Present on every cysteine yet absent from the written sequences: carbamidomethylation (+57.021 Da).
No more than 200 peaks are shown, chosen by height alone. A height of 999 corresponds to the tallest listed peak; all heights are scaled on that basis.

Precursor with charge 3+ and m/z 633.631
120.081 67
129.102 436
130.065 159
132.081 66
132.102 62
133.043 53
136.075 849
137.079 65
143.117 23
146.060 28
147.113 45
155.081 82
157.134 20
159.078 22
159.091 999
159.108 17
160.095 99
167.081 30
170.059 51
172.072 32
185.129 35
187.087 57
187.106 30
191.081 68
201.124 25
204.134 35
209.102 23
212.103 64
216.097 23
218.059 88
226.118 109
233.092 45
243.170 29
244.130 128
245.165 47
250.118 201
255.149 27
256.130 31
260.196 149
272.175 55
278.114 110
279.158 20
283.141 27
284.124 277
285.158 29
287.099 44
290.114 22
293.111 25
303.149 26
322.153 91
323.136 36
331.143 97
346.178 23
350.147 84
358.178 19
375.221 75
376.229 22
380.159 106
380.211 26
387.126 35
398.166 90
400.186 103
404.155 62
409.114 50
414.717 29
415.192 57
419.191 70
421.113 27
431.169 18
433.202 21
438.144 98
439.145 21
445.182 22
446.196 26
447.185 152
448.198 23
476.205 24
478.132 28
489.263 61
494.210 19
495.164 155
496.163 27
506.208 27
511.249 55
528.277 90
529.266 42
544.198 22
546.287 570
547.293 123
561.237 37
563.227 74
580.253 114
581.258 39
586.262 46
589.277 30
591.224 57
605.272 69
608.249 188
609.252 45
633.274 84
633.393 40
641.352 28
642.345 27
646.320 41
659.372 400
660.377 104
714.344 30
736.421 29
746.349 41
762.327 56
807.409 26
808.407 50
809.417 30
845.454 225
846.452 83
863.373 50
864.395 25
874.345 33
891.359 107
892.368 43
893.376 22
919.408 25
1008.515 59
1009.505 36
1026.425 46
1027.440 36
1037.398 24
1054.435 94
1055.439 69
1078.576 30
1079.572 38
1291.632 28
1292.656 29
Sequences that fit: {"NYCGLPGEYWLGNDKI": 0.99}
Calculated monoisotopic mass: 1897.8669 Da
Bonds covered: 13 of 15
Protein match: Fibrinogen beta chain (FGB, P02675)
Neutral mass: 1897.871 Da
Peptide ends: one end was not made by the enzyme
Stretches of unproven order: N1-Y2, P6-G7
Peak annotations: 132.102: y(1)+; 133.043: imm(C(cam)); 136.075: imm(Y); 137.079: imm(Y) iso1; 155.081: PG internal; 159.091: imm(W); 160.095: imm(W) iso1; 172.072: GN internal; 218.059: CG internal; 243.170: y(2)-NH3+; 244.130: DK internal; 250.118: a(2)+; 260.196: y(2)+; 278.114: b(2)+; 284.124: PGE internal; 285.158: LGN internal; 287.099: GND internal; 293.111: EY internal; 322.153: YW-CO internal; 331.143: CGL internal; 350.147: YW internal; 375.221: y(3)+; 400.186: LGND internal; 414.717: y(7)-NH3++; 415.192: GNDK internal; 421.113: b(3)-NH3+; 438.144: b(3)+; 439.145: b(3)+ iso1; 447.185: PGEY internal; 478.132: b(4)-NH3+; 489.263: y(4)+; 494.210: YCGL internal; 495.164: b(4)+; 496.163: b(4)+ iso1; 528.277: y(5)-H2O+; 529.266: y(5)-NH3+; 546.287: y(5)+; 547.293: y(5)+ iso1; 580.253: a(5)+; 581.258: a(5)+ iso1; 589.277: y(10)-NH3++; 591.224: b(5)-NH3+; 608.249: b(5)+; 609.252: b(5)+ iso1; 642.345: y(6)-NH3+; 646.320: y(11)++; 659.372: y(6)+; 660.377: y(6)+ iso1; 746.349: PGEYWL internal; 762.327: b(7)+; 845.454: y(7)+; 846.452: y(7)+ iso1; 863.373: a(8)+; 874.345: b(8)-NH3+; 891.359: b(8)+; 892.368: b(8)+ iso1; 893.376: b(8)+ iso2; 1008.515: y(8)+; 1037.398: b(9)-NH3+; 1054.435: b(9)+; 1055.439: b(9)+ iso1; 1291.632: y(11)+

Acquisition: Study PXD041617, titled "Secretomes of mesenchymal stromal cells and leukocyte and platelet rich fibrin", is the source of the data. The sample under study is from Homo sapiens. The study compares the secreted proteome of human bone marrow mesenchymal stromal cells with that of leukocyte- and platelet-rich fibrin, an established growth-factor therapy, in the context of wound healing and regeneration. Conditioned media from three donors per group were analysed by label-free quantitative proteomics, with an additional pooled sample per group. Experimental condition: material: L-PRF conditioned medium; extract: conditioned medium, 3 kDa ultrafiltration. Protease: trypsin. Tandem mass spectra were obtained on LTQ Orbitrap Elite by means of HCD fragmentation.